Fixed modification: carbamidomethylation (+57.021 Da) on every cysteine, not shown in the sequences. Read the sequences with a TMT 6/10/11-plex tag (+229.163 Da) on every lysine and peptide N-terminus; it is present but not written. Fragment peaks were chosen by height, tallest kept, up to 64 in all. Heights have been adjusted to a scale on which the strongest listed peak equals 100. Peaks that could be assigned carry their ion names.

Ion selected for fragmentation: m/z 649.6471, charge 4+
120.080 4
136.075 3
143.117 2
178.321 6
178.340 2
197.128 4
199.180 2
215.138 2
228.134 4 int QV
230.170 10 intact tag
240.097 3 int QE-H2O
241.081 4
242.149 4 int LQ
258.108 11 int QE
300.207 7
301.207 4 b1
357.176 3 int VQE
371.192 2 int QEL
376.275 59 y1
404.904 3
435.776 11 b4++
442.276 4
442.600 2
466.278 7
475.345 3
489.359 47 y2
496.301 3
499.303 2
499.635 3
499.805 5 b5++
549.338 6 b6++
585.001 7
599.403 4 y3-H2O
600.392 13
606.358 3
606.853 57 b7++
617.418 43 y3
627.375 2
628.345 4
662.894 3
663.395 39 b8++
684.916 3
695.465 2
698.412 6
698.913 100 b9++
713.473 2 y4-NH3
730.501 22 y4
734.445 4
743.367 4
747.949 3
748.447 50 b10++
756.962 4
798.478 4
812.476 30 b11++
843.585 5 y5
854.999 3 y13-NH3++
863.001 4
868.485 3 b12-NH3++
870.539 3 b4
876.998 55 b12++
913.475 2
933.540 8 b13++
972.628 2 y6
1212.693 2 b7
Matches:
1) APKDQVDIAVQELLQLK [99%]
PTMs: only the fixed ones
Chemical formula: C109[13C]12H206N25[15N]3O33
Precursor mass error: -0.9 ppm
Bonds covered: 14 of 16
Protein match: Bifunctional glutamate/proline--tRNA ligase (EPRS1, P07814)
Position in protein: 923-939
Precursor neutral mass: 2594.559 Da
Order taken from the database: P2-D4

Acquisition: Sample from Homo sapiens. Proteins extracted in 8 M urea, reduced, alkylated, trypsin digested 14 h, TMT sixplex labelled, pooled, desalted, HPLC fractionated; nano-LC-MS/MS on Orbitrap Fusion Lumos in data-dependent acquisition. Conditions of this sample: material: cultured cells. The proteins were cleaved with trypsin. The peptide ions were fragmented by HCD; the mass spectrometer was Orbitrap Fusion Lumos.